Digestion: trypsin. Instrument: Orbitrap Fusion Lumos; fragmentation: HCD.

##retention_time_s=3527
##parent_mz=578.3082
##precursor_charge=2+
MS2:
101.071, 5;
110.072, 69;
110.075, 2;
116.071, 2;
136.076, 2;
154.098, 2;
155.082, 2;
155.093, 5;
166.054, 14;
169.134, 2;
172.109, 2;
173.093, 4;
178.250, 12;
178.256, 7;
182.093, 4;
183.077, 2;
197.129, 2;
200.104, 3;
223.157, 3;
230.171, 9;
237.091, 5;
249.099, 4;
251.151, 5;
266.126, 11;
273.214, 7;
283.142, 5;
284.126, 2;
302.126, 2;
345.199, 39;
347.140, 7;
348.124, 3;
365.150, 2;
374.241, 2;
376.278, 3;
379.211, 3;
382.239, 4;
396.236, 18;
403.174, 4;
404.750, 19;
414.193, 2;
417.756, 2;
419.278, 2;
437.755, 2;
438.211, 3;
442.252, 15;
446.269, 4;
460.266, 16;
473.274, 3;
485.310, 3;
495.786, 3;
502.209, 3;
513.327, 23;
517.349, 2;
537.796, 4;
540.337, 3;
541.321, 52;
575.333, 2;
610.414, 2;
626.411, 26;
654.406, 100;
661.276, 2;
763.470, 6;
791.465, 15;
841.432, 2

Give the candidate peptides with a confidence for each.
[TMT6plex]-DPVLHQAM[Oxidation]
Match confidence: 99%

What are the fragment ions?
mz,ion
101.071,immonium Q
110.072,immonium H
166.054,y1
169.134,int PV-CO
172.109,int QA-CO
173.093,y2-CH4SO
197.129,int PV
200.104,int QA
223.157,int LH-CO
230.171,whole tag
237.091,y2
251.151,int LH
266.126,int HQ
345.199,b1
347.140,y3-H2O
348.124,y3-NH3
365.150,y3
379.211,int LHQ
396.236,b5++
438.211,y4-CH4SO
442.252,b2
460.266,b6++
495.786,b7++
502.209,y4
513.327,a3
541.321,b3
575.333,int PVLHQ
626.411,a4
654.406,b4
763.470,a5
791.465,b5

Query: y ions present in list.
y1, y2, y3 and y4.